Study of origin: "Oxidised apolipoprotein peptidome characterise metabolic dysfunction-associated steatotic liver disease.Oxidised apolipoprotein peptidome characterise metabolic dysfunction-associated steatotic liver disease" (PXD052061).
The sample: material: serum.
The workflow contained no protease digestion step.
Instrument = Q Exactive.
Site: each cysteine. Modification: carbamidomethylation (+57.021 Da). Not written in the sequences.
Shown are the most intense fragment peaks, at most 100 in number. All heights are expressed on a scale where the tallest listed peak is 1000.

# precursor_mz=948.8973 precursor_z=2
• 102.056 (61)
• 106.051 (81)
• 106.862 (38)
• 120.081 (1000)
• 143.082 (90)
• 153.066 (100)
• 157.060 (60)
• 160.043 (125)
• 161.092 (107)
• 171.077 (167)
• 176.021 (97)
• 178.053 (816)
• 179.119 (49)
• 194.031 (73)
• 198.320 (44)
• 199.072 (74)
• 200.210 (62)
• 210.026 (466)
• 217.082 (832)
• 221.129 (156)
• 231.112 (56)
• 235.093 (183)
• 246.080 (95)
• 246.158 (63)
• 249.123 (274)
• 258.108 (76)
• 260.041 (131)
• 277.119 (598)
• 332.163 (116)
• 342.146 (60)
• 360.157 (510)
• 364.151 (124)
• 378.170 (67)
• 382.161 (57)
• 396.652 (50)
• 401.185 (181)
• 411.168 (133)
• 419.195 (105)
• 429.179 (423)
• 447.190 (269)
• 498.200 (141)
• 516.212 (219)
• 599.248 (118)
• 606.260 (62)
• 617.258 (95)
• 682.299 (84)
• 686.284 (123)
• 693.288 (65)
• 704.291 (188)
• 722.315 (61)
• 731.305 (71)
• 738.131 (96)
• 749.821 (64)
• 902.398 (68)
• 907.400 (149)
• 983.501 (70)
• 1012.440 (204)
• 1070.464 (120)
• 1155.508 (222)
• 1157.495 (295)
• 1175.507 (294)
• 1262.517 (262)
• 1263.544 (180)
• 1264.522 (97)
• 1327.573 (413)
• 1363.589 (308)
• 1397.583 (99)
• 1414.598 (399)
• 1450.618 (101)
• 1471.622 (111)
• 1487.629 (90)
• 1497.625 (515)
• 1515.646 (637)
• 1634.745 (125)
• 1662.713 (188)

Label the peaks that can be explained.
ion	m/z
y1 +S	106.051
y2 +E	235.093
y3 +F	382.161
y9	1012.440
y10 +Y	1175.507
y12 +TS	1363.589
y12++	682.299
y13 +S	1450.618
b3 +[Gln->pyro-Glu]-QFT	360.157
b4 +S	447.190
b10	1155.508
b12 +GD	1327.573
b13 +S	1414.598
b14 +T	1515.646
b15 +F	1662.713
y2-H2O	217.082
y3-H2O	364.151
y10-H2O	1157.495
b3-H2O	342.146
b4-H2O	429.179
b5-H2O	516.212
b6-H2O	617.258
b7-H2O	704.291
b13-NH3	1397.583
b14-H2O	1497.625
b14-NH3++	749.821
a2	231.112
a3	332.163
a4	419.195
FT-CO internal	221.129
FT internal	249.123
FE internal	277.119
TFE internal	378.170
imm E	102.056
imm F	120.081

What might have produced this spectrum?
[Gln->pyro-Glu]-QFTSSTSYNRGDSTFES
Confidence: almost certain, 99%
Alternatives: none

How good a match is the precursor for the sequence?
Error -0.5 ppm vs. calculated m/z 948.8978.

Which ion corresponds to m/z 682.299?
m/z 682.299 is assigned as y12++, that is, the last 12 residues (TSYNRGDSTFES), charge 2+.